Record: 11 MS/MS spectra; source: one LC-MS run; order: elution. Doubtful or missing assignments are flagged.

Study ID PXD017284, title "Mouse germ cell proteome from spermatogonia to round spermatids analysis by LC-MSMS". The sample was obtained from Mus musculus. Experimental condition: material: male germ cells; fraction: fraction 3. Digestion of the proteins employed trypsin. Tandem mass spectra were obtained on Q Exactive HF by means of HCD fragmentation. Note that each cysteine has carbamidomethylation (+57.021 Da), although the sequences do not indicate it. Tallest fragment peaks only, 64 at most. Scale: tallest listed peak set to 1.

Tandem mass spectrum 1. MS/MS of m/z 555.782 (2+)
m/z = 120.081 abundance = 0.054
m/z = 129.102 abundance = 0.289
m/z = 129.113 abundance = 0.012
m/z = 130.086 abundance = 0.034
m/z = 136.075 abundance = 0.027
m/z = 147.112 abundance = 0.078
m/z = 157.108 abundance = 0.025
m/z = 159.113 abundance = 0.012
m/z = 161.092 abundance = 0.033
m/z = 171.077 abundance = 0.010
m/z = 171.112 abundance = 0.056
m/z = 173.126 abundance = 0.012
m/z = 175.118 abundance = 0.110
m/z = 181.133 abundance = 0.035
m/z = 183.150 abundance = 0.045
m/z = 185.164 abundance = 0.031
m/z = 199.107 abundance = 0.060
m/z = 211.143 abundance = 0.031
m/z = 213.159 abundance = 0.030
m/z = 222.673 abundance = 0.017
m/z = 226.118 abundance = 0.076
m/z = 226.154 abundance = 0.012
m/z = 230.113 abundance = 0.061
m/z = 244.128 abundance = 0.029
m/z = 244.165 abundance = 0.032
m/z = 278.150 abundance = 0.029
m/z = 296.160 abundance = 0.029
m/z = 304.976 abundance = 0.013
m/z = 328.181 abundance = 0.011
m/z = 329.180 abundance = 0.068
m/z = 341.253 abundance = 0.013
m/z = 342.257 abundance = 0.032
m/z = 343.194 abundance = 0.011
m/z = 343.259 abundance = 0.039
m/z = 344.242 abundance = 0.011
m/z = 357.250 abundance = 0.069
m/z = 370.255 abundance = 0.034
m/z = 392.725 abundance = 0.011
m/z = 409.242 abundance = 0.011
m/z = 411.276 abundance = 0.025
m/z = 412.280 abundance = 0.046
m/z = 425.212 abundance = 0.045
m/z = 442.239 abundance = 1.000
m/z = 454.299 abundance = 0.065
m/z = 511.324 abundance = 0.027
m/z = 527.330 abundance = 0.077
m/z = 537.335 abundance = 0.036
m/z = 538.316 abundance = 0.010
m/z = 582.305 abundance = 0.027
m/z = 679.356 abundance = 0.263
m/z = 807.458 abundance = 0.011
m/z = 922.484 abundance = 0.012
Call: TSDKPLMYR
Conf.: 0.99
Mods: none
Matched intensity: 16%
Bonds covered: 5 of 8
Species: Mus musculus
Residues the ladder does not order: T1-S2, L6-Y8
Fragment assignments:
175.118,y1
582.305,y4
679.356,y5
807.458,y6
922.484,y7
157.108,y1-H2O
171.077,b2-H2O
161.092,a2
129.113,R immonium
136.075,Y immonium

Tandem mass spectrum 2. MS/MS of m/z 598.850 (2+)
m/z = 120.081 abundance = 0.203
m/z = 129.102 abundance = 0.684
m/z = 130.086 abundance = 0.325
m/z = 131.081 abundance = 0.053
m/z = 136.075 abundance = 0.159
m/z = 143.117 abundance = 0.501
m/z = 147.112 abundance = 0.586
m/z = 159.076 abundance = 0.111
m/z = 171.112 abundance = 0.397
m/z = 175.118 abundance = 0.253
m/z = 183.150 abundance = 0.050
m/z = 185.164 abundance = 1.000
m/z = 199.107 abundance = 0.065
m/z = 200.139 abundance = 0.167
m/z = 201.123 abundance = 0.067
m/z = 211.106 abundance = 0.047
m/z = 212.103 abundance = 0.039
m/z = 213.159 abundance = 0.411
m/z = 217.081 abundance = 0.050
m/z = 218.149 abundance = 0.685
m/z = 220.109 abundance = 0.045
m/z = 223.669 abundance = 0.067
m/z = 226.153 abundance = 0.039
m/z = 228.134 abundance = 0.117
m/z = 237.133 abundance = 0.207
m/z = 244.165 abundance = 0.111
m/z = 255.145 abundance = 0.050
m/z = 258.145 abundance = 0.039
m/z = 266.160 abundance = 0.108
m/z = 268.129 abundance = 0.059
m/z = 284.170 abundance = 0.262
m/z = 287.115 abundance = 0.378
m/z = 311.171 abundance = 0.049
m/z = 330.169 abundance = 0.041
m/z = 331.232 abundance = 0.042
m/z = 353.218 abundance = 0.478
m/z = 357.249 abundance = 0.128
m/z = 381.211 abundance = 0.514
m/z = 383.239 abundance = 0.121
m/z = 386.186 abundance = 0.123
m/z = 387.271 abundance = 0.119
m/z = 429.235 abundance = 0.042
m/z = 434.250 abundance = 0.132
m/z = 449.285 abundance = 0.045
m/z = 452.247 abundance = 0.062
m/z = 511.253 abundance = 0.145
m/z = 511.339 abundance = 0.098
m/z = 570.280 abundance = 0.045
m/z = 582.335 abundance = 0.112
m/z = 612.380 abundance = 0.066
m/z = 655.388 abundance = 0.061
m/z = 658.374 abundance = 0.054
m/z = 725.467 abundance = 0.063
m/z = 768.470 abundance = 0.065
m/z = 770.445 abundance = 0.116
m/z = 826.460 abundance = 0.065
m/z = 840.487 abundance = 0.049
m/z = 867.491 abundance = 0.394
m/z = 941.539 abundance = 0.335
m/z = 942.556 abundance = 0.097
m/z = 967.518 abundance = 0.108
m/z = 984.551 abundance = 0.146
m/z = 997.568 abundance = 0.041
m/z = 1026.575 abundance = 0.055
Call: KAELIGSLTHK
Conf.: 0.75
Fragment assignments:
147.112,y1
284.170,y2
997.568,y9
200.139,b2
612.380,b6
129.102,y1-H2O
130.086,y1-NH3
266.160,y2-H2O
311.171,b3-H2O

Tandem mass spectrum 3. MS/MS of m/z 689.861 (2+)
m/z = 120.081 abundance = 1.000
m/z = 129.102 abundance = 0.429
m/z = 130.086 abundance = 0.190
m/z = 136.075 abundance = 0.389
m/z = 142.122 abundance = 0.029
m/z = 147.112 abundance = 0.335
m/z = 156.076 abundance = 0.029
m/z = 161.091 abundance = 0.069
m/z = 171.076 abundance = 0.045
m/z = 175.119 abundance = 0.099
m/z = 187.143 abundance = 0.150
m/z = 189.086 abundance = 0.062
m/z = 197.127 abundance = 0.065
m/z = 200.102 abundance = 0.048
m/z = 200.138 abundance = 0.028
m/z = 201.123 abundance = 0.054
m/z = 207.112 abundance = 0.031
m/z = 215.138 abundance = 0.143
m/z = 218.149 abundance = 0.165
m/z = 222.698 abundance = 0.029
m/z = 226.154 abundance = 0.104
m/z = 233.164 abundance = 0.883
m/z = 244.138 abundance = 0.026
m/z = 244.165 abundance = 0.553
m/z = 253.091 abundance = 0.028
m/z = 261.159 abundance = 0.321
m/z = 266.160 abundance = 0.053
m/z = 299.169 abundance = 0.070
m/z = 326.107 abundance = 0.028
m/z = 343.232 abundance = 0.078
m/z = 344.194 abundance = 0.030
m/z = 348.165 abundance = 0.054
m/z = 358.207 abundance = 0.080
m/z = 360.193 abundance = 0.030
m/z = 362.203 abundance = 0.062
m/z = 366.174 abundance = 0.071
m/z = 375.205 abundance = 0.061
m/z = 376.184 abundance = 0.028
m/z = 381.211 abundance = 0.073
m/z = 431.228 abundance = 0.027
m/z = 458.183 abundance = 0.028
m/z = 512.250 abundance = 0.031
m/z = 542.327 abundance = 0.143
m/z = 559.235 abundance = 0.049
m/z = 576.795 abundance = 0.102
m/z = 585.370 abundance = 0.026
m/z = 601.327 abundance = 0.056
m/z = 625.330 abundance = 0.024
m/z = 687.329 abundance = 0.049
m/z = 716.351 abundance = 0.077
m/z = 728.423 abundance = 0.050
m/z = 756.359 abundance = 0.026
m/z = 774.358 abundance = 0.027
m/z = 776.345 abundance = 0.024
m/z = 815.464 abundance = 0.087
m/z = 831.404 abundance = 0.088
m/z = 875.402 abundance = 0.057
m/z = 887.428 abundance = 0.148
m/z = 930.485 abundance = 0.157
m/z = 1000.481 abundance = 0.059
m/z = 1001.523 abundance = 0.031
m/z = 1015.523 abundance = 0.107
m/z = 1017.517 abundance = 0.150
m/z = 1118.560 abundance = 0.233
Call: FLTSDSSVAQVPK
Conf.: 0.99
Mods: none
Matched intensity: 70%
Bonds covered: 9 of 12
Species: Mus musculus
Residues the ladder does not order: F1-L2, S7-V8, A9-Q10
Fragment assignments:
147.112,y1
244.165,y2
343.232,y3
542.327,y5
728.423,y7
815.464,y8
930.485,y9
1017.517,y10
1118.560,y11
261.159,b2
362.203,b3
129.102,y1-H2O
130.086,y1-NH3
226.154,y2-H2O
1000.481,y10-NH3
344.194,b3-H2O
431.228,b4-H2O
233.164,a2
161.091,internal TS-CO
171.076,internal TS-H2O
187.143,internal LT-CO
189.086,internal TS
197.127,internal VP
200.102,internal AQ
215.138,internal LT
299.169,internal VAQ
120.081,F immonium
Likely interfering peptide: LDHKFDLMYAK/2 at m/z 690.85, with y2 218.149, b3 366.174, y3 381.211, y4 512.250, b6 756.359, y7 887.428, y8 1015.523

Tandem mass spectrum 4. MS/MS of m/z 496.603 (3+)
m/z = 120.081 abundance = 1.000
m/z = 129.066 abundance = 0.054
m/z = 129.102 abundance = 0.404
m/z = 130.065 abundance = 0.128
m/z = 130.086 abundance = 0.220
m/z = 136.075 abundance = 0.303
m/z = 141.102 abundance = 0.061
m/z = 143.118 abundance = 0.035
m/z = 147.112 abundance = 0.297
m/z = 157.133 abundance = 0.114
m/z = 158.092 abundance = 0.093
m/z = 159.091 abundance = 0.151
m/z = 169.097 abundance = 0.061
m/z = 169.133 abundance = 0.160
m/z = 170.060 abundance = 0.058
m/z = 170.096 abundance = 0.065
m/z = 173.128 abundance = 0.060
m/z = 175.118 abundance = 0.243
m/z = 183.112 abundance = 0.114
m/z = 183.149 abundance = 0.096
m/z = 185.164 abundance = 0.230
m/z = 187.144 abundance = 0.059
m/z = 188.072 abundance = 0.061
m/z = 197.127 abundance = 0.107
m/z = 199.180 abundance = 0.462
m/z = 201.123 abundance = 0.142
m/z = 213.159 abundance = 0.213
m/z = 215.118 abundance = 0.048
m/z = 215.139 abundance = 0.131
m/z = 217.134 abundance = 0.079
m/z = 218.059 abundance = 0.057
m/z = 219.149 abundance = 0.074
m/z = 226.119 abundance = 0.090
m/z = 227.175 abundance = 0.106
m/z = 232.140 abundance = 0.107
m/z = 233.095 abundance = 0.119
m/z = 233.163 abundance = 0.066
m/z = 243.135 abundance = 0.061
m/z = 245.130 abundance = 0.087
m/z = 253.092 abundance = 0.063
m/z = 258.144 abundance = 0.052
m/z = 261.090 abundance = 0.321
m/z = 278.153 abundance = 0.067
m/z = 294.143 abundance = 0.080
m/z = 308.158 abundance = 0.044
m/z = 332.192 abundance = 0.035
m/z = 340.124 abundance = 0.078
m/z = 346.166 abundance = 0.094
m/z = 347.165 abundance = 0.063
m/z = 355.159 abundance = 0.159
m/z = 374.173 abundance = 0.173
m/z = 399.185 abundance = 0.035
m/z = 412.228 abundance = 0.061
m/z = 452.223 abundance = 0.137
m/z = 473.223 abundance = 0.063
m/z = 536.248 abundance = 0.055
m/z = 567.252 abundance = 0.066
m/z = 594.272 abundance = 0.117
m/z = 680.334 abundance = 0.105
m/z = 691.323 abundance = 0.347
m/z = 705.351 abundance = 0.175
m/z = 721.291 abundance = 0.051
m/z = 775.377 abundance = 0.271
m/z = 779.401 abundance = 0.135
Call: LLMEIIPEHHQK
Conf.: 0.90
Mods: none
Matched intensity: 21%
Bonds covered: 4 of 11
Residues the ladder does not order: M3-I6, P7-H9, H10-Q11
Fragment assignments:
147.112,y1
412.228,y3
775.377,y6
227.175,b2
129.102,y1-H2O
130.086,y1-NH3
258.144,y2-NH3
199.180,a2

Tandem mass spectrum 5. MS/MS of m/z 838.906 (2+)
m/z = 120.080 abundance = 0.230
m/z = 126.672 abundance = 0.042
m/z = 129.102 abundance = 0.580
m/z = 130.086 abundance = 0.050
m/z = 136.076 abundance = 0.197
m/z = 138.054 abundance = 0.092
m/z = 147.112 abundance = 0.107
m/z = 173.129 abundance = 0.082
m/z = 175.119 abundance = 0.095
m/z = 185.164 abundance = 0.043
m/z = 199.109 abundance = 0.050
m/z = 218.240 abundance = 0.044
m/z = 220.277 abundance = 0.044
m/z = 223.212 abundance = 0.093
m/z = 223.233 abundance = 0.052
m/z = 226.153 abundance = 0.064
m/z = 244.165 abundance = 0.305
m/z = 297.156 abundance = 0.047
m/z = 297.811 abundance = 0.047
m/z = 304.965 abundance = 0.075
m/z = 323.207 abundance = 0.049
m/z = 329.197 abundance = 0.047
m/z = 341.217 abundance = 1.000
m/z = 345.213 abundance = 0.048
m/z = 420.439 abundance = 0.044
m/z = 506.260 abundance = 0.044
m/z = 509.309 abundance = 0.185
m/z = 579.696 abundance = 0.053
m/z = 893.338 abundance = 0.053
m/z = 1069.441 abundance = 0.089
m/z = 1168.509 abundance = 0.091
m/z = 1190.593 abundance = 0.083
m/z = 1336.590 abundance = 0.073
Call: KFAFDACNDVPAPPK
Conf.: 0.90
Mods: only the fixed ones
Matched intensity: 68%
Bonds covered: 5 of 14
Residues the ladder does not order: K1-D9, P11-A12
Fragment assignments:
147.112,y1
244.165,y2
341.217,y3
509.309,y5
1069.441,b9
1168.509,b10
1336.590,b12
129.102,y1-H2O
130.086,y1-NH3
226.153,y2-H2O
323.207,y3-H2O
329.197,b3-H2O
120.080,F immonium

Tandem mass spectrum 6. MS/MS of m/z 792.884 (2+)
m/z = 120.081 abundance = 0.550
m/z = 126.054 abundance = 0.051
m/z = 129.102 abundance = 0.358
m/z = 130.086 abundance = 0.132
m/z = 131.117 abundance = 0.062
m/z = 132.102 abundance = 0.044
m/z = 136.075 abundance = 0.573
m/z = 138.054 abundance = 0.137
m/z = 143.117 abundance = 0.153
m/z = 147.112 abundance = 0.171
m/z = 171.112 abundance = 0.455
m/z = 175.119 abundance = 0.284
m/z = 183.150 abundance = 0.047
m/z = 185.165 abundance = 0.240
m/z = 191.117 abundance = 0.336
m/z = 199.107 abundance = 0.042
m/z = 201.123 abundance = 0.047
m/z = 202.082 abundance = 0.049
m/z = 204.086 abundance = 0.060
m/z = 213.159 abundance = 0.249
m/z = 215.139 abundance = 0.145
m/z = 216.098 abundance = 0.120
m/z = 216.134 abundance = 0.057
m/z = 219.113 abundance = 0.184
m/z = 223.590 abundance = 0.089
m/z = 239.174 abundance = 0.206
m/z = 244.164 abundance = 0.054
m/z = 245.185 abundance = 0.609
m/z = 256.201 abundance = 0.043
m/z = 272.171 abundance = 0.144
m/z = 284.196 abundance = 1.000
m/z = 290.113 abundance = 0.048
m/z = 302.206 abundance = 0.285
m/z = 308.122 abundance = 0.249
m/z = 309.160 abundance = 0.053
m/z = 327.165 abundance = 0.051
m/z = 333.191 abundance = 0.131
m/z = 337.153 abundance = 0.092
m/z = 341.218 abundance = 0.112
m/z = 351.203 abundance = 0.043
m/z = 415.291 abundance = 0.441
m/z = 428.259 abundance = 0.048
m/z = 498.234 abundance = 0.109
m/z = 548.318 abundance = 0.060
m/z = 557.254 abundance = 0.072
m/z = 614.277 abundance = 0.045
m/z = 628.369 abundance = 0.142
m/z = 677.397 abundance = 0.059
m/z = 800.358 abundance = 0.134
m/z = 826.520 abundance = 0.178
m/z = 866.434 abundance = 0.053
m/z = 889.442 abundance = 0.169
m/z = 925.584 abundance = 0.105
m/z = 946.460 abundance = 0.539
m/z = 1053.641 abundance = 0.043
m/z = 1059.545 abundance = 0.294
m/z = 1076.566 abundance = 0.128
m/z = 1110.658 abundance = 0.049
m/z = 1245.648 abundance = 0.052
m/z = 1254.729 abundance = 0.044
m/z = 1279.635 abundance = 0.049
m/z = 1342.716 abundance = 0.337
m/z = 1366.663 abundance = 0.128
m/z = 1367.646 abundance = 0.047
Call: AFSGYLGPDESKWK
Conf.: 0.99
Mods: none
Matched intensity: 36%
Bonds covered: 8 of 13
Species: Mus musculus
Residues the ladder does not order: A1-F2, G4-Y5, P8-E10, S11-K12
Fragment assignments:
147.112,y1
333.191,y2
548.318,y4
889.442,y7
946.460,y8
1059.545,y9
1279.635,y11
1366.663,y12
219.113,b2
129.102,y1-H2O
130.086,y1-NH3
191.117,a2
290.113,internal SGY-H2O
308.122,internal SGY
557.254,internal PDESK
120.081,F immonium
136.075,Y immonium

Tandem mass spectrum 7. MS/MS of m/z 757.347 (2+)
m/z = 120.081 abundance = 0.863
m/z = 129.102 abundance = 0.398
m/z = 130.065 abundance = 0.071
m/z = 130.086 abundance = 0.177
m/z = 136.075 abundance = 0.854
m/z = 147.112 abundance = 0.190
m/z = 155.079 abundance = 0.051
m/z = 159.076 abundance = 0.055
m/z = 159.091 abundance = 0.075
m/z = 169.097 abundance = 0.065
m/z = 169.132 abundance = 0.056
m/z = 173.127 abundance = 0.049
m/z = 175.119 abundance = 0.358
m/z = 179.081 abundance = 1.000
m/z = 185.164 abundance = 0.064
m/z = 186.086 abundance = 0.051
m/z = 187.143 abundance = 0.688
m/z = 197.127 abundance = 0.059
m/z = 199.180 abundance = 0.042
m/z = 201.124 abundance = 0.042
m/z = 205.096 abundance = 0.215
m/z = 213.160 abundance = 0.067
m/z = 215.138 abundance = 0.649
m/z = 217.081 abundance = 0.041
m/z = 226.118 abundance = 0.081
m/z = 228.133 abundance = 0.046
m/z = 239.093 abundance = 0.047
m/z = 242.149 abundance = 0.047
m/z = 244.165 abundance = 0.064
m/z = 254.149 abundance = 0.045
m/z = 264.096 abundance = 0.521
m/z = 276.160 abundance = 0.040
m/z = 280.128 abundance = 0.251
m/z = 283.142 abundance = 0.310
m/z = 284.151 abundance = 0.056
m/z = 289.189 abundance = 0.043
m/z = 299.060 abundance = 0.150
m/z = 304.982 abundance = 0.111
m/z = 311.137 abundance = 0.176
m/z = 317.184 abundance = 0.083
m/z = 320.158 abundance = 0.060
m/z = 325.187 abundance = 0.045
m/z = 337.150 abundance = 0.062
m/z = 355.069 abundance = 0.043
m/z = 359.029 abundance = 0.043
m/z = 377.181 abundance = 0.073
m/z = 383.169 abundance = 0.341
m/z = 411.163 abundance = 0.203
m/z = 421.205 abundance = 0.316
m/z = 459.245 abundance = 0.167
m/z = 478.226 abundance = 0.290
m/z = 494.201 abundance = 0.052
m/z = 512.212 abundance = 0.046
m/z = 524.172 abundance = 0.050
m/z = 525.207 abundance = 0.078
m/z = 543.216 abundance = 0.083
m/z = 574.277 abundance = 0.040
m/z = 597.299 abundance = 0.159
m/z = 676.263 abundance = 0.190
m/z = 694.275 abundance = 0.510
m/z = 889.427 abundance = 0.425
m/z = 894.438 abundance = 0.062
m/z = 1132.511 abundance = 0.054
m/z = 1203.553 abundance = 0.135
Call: YFANEPFADFHR
Conf.: 0.90
Mods: none
Matched intensity: 29%
Bonds covered: 6 of 11
Species: Mus musculus
Residues the ladder does not order: Y1-F2, N4-E5, P6-A8, F10-H11
Fragment assignments:
175.119,y1
459.245,y3
574.277,y4
889.427,y7
1132.511,y9
1203.553,y10
311.137,b2
283.142,a2
120.081,F immonium
136.075,Y immonium

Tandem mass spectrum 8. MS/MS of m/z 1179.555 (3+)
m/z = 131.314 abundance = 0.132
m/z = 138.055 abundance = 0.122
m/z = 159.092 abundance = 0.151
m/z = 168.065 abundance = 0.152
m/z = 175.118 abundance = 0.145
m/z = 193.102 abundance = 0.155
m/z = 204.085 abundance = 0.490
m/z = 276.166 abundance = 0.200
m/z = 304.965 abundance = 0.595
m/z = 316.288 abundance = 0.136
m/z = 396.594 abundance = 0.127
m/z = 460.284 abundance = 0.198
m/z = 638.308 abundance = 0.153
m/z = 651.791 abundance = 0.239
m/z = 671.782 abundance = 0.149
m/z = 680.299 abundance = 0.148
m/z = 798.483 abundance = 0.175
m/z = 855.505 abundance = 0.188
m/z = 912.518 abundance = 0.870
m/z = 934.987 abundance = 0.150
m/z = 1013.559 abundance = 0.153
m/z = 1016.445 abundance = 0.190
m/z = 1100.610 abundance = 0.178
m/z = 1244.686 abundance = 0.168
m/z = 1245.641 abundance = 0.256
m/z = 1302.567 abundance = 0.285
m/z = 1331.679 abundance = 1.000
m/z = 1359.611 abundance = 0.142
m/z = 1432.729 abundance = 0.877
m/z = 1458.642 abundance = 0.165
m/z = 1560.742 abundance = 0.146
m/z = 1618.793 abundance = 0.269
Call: RTEHNQSYSQAGVTETEWTSGSSTGGPLQALTR
Conf.: 0.90
Mods: none
Matched intensity: 69%
Bonds covered: 16 of 32
Species: Mus musculus
Residues the ladder does not order: R1-N5, Q6-Y8, S9-A11, T14-E17, S20-S22, P27-Q29, A30-L31
Fragment assignments:
175.118,y1
276.166,y2
460.284,y4
798.483,y7
855.505,y8
912.518,y9
1013.559,y10
1100.610,y11
1331.679,y14
1432.729,y15
1618.793,y16
638.308,b5
1016.445,b8
1302.567,b11
651.791,b11++
1359.611,b12
680.299,b12++
1458.642,b13
671.782,b12-NH3++
159.092,W immonium

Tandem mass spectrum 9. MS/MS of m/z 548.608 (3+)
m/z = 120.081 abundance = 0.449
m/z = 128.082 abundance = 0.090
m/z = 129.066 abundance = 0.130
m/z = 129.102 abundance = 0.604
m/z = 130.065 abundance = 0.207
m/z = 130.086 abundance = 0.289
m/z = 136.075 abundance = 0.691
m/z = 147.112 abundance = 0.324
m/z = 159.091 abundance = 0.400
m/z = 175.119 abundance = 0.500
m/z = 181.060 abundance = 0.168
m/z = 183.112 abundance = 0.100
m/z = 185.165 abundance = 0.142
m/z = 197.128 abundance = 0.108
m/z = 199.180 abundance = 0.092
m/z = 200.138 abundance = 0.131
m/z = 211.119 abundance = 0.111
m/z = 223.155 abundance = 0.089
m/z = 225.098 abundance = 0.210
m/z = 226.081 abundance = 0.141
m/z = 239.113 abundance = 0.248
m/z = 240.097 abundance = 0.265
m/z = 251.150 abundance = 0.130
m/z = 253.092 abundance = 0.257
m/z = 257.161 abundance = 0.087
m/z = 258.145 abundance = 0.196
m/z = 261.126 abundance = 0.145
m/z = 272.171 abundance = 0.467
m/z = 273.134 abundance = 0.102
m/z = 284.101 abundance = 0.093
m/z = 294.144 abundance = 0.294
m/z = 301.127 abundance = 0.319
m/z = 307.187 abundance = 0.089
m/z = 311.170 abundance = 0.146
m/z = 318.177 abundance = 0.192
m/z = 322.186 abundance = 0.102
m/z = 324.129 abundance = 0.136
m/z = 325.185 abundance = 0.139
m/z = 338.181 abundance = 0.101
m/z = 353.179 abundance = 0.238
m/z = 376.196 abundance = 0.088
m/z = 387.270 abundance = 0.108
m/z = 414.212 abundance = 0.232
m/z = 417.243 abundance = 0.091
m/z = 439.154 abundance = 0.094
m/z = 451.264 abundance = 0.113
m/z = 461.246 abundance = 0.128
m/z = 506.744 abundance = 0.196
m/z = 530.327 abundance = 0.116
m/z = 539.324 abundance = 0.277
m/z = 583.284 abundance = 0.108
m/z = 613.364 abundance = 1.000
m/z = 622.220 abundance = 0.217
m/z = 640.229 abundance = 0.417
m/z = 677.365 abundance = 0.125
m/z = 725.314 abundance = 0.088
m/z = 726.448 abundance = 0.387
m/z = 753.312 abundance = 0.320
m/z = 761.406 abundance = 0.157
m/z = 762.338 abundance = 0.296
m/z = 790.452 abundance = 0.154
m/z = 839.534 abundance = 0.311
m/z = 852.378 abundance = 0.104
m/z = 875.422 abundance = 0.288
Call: QNILYHLGEDWQK
Conf.: 0.90
Mods: none
Matched intensity: 32%
Bonds covered: 5 of 12
Species: Mus musculus
Residues the ladder does not order: Q1-Y5, G8-D10, W11-Q12
Fragment assignments:
147.112,y1
461.246,y3
762.338,y6
875.422,y7
506.744,y8++
129.102,y1-H2O
130.086,y1-NH3
257.161,y2-H2O
258.145,y2-NH3
225.098,b2-H2O
226.081,b2-NH3
338.181,b3-H2O
451.264,b4-H2O
376.196,b6-H2O++
583.284,b10-H2O++
414.212,internal LYH
136.075,Y immonium
159.091,W immonium

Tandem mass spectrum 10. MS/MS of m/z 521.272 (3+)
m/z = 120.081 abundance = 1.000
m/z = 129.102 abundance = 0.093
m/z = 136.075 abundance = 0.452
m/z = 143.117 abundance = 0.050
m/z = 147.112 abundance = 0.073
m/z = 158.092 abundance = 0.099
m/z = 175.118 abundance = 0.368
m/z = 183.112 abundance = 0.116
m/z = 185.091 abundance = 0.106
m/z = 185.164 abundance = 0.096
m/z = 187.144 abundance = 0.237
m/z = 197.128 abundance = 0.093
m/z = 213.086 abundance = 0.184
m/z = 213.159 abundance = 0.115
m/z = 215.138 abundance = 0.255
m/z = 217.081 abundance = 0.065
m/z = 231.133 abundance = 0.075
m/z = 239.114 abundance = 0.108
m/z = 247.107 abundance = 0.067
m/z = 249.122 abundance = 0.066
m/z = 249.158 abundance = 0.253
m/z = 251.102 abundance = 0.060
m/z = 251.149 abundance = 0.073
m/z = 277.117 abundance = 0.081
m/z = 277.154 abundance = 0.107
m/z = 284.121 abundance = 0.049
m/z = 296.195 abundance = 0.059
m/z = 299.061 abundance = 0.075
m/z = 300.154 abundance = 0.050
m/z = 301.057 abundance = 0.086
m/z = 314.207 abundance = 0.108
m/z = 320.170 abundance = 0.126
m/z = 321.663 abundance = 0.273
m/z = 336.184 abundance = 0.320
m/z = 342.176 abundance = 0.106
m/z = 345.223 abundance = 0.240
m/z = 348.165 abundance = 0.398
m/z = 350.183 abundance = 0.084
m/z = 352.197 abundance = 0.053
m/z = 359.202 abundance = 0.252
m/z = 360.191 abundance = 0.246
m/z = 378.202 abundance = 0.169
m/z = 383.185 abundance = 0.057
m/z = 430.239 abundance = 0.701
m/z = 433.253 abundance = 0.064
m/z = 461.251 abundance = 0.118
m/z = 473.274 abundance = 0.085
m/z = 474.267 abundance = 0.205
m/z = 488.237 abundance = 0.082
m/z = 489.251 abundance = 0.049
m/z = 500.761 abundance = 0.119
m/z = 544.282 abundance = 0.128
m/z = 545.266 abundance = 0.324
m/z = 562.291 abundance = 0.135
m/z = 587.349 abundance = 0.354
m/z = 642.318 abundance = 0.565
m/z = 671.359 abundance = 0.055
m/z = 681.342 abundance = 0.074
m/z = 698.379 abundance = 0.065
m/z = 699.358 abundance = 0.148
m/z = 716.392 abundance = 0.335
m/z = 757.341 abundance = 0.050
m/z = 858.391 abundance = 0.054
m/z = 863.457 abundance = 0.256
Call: (-17.03)-QVHLTHFELEGLR
Conf.: 0.99
Mods: cyclisation to pyroglutamate on the N-terminus
Matched intensity: 54%
Bonds covered: 9 of 12
Species: Mus musculus
Residues the ladder does not order: Q1-H3, G11-L12
Fragment assignments:
175.118,y1
345.223,y3
474.267,y4
587.349,y5
716.392,y6
863.457,y7
500.761,y8++
348.165,b3
461.251,b4
231.133,b4++
562.291,b5
699.358,b6
350.183,b6++
488.237,b8++
158.092,y1-NH3
698.379,y6-H2O
544.282,b5-H2O
545.266,b5-NH3
681.342,b6-H2O
183.112,a2
320.170,a3
433.253,a4
671.359,a6
187.144,internal LT-CO
197.128,internal LT-H2O
215.138,internal LT
239.114,internal TH
249.122,internal FE-CO
251.149,internal HL
277.117,internal FE
300.154,internal LEG
352.197,internal HLT
120.081,F immonium

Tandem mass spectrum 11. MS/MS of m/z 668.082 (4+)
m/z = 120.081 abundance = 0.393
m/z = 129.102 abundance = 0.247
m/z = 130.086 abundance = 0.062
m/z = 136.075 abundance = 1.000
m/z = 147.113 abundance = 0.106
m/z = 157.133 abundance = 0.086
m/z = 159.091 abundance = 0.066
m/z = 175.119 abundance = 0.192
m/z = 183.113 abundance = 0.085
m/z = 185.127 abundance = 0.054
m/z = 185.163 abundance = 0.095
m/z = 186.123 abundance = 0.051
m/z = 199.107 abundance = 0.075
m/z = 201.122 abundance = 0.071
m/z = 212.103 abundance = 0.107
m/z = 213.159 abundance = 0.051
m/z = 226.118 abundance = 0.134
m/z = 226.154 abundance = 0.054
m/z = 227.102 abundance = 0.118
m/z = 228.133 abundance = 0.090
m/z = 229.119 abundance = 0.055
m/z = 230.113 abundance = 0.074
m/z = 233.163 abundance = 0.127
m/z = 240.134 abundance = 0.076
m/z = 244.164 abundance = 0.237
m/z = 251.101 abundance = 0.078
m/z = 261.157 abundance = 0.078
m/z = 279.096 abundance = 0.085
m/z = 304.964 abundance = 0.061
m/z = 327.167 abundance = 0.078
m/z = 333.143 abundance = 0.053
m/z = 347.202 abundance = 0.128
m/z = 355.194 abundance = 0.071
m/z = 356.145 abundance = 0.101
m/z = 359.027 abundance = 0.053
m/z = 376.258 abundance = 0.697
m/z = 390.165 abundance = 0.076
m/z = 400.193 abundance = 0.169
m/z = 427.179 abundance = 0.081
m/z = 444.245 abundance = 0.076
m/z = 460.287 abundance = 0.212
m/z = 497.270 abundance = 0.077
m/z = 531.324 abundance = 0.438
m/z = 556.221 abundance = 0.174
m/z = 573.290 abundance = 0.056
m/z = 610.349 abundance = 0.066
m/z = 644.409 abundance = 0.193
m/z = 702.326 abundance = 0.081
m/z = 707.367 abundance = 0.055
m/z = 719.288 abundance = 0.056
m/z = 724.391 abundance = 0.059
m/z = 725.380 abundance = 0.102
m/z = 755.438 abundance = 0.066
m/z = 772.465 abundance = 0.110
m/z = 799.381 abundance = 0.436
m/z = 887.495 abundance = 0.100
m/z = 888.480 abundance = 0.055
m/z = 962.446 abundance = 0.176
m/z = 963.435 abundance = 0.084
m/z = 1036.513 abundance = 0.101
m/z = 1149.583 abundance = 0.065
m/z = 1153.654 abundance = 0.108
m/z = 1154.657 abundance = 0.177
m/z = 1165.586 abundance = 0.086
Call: LGKDPNTYFIVGTAMVYPEEAEPK
Conf.: 0.90
Mods: none
Matched intensity: 46%
Bonds covered: 9 of 23
Species: Mus musculus
Residues the ladder does not order: L1-F9, V11-V16, A21-E22
Fragment assignments:
147.113,y1
244.164,y2
444.245,y4
573.290,y5
702.326,y6
799.381,y7
400.193,y7++
962.446,y8
1036.513,b9
1149.583,b10
129.102,y1-H2O
130.086,y1-NH3
226.154,y2-H2O
355.194,y3-H2O
199.107,b4-NH3++
212.103,internal GTA-H2O
230.113,internal GTA
356.145,internal PEE
390.165,internal YPE
427.179,internal PEEA
556.221,internal PEEAE
120.081,F immonium
136.075,Y immonium
Likely interfering peptide: LNPQTGLIDYDQLALTAR/3 at m/z 668.02, with y1 175.119, b2 228.133, y3 347.202, y4 460.287, y5 531.324, y6 644.409, y7 772.465, y8 887.495, y10 1165.586